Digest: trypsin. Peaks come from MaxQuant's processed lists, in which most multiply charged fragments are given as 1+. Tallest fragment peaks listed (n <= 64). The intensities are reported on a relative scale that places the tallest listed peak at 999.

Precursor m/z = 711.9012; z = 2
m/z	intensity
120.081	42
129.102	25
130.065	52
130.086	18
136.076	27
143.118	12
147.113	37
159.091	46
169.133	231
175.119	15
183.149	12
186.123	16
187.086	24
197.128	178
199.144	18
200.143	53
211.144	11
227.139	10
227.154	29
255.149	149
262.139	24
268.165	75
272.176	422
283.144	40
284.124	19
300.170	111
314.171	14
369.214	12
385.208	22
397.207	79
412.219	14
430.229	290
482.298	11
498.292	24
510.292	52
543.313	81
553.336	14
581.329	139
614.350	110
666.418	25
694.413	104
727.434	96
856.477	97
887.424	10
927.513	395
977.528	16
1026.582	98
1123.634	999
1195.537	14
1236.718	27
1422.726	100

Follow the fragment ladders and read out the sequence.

Precursor m/z = 711.9012, charge = 2+, neutral mass = 1421.788 Da.

y ladder, starting at 19.018 for water plus a proton, read from the C-terminus:
y1 147.113: +128.095 = K
y2 262.139: +115.026 = D
y4 430.229: +168.090 = a gap that fits A + P (order open)
y5 543.313: +113.084 = L/I
y6 614.350: +71.037 = A
y7 727.434: +113.084 = L/I
y8 856.477: +129.043 = E
y9 927.513: +71.036 = A
y10 1026.582: +99.069 = V
y11 1123.634: +97.052 = P
y12 1236.718: +113.084 = L/I
From the last y ion to the intact peptide (MH+): 186.08 = W

What the steps support is WLPVAELAL[168.090]DK; they leave the rest open. Each L may be isoleucine.

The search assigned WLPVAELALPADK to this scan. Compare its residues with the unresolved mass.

168.090 Da is PA, whose residues add up to 168.090.
The peptide's calculated mass is 1421.792 Da.

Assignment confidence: 99%
Peak labels: y1 (147.113), y2 (262.139), y4 (430.229), y5 (543.313), y6 (614.350), y7 (727.434), y8 (856.477), y9 (927.513), y10 (1026.582), y11 (1123.634), y12 (1236.718), b2 (300.170), y1-H2O (129.102), y1-NH3 (130.086), y4-H2O (412.219), a2 (272.176), int. PV-CO (169.133), int. LP-CO (183.149), int. PV (197.128), int. LP (211.144), int. PVA (268.165), int. PAD (284.124), int. AEL (314.171), int. AELA (385.208), int. PVAE (397.207), int. PVAEL (510.292), int. PVAELA (581.329), imm W (159.091)